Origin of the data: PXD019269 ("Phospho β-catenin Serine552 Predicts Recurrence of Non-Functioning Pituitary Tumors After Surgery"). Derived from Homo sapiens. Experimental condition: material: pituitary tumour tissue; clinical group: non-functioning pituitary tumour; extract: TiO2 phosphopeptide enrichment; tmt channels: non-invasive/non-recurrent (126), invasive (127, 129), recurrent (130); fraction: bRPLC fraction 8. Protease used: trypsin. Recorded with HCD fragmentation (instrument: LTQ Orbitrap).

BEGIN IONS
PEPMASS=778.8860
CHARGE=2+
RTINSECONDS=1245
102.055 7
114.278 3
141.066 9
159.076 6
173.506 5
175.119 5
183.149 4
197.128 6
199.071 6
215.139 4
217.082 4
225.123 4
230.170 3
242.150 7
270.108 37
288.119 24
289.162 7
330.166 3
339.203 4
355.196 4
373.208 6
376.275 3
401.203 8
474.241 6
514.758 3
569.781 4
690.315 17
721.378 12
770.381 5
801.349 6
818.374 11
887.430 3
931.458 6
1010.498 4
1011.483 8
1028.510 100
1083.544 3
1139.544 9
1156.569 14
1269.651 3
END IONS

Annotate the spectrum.
175.119: y1, 289.162: y2, 690.315: y6, 818.374: y7, 931.458: y8, 1028.510: y9, 514.758: y9 2+, 1156.569: y10, 1269.651: y11, 159.076: b2, 288.119: b3, 401.203: b4, 801.349: y7-NH3, 1010.498: y9-H2O, 1011.483: y9-NH3, 1139.544: y10-NH3, 569.781: y10-H2O 2+, 141.066: b2-H2O, 270.108: b3-H2O, 373.208: a4, 199.071: int. SE-H2O, 217.082: int. SE, 242.150: int. IQ, 330.166: int. SEI, 339.203: int. IQP, 102.055: imm E

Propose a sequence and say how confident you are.
ASEIQPLQGTNENR
P(correct): 0.99